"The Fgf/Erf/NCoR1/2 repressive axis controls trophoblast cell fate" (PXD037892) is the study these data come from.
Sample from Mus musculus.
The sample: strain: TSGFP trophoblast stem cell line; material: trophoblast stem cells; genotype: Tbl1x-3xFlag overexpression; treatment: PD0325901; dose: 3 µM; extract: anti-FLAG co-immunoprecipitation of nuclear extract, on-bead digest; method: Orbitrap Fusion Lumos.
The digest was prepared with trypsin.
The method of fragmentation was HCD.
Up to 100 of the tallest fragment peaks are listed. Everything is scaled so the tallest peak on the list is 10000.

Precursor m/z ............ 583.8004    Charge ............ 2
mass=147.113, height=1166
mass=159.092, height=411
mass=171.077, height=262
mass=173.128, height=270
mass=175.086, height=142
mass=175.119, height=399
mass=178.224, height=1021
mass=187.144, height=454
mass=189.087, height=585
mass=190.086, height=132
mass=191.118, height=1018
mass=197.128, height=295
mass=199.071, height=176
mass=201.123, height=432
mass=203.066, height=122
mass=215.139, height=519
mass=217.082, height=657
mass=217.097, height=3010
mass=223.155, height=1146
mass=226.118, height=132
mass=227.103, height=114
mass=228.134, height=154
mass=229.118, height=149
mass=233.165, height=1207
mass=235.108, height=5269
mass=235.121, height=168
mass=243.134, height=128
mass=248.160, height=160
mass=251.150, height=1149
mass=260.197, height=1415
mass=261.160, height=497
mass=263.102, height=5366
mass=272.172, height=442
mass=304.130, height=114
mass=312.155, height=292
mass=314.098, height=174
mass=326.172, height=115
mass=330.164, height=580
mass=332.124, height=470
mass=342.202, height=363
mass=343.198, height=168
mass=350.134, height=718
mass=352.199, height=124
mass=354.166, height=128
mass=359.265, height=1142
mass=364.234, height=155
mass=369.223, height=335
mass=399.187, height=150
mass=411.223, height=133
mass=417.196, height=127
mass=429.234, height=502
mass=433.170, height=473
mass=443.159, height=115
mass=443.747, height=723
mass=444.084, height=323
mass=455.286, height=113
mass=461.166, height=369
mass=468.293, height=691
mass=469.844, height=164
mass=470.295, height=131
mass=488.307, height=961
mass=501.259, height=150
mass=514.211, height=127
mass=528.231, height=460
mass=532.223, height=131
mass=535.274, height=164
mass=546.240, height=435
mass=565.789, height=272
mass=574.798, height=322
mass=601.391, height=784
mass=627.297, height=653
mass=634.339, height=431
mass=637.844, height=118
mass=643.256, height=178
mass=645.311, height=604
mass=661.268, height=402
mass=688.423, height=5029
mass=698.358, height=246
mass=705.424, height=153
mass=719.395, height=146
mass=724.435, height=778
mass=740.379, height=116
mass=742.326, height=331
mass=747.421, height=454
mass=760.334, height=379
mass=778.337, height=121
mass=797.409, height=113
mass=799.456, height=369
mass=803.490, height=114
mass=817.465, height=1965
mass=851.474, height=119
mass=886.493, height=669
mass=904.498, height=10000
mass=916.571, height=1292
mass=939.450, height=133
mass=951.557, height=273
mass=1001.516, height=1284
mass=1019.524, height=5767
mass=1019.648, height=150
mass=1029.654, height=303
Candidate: FDSESLEVLK (99%)
PTMs: none
Monoisotopic mass: 1165.5867 Da
Protein match: Probable ATP-dependent RNA helicase DDX52 (Ddx52, Q8K301)
Residues: 35-44
Order not shown by the fragments: none
Identified fragments: y1 147.113 | y2 260.197 | y3 359.265 | y4 488.307 | y5 601.391 | y6 688.423 | y7 817.465 | y8 904.498 | y9 1019.524 | b2 263.102 | b3 350.134 | y4-H2O 470.295 | y7-H2O 799.456 | y8-H2O 886.493 | y8-H2O++ 443.747 | y9-H2O 1001.516 | y9-H2O++ 501.259 | b3-H2O 332.124 | b4-H2O 461.166 | a2 235.108 | parent-H2O++ 574.798 | int. SL-CO 173.128 | int. SE-CO 189.087 | int. SE-H2O 199.071 | int. SL 201.123 | int. DS 203.066 | int. LE-CO 215.139 | int. SE 217.082 | int. EV 229.118 | int. LE 243.134 | int. ESL-H2O 312.155 | int. ESL 330.164 | int. LEV 342.202 | int. SESL 417.196 | int. SLEV 429.234 | int. LEVL 455.286